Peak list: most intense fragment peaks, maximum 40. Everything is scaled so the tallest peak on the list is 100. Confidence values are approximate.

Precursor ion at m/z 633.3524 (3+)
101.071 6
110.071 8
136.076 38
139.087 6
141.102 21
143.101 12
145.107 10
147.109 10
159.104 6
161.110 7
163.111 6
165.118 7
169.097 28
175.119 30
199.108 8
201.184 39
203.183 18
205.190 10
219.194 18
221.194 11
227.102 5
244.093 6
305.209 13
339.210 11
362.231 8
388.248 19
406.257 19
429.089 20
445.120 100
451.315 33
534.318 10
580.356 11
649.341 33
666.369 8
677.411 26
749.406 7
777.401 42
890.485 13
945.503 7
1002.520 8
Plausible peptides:
1) (itraq8)-TQDQLPAYPEK(itraq8)	0.99
Formula: C71[13C]14H136N20[15N]2O26 | Theoretical neutral mass: 1897.0407 Da | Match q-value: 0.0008 | Protein: Trafficking protein particle complex subunit 8 (Trappc8, F1M9W9) | Residues: 1215-1225 | Neutral mass: 1897.035 Da
Fragment annotation: 101.07 = immonium Q, 136.08 = immonium Y, 305.21 = cleaved tag, 339.21 = y3²⁺, 406.26 = b1, 451.32 = y1, 534.32 = b2, 580.36 = y2, 649.34 = b3, 677.41 = y3, 749.41 = a4, 777.40 = b4, 890.49 = b5

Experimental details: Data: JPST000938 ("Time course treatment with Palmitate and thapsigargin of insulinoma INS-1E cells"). The material is from Rattus rattus. Recorded for this sample: material: INS-1E insulinoma cells; strain: INS-1E. Peptides were produced with trypsin as the protease. The fragmentation method was HCD, and the measurements were made on LTQ Orbitrap Velos.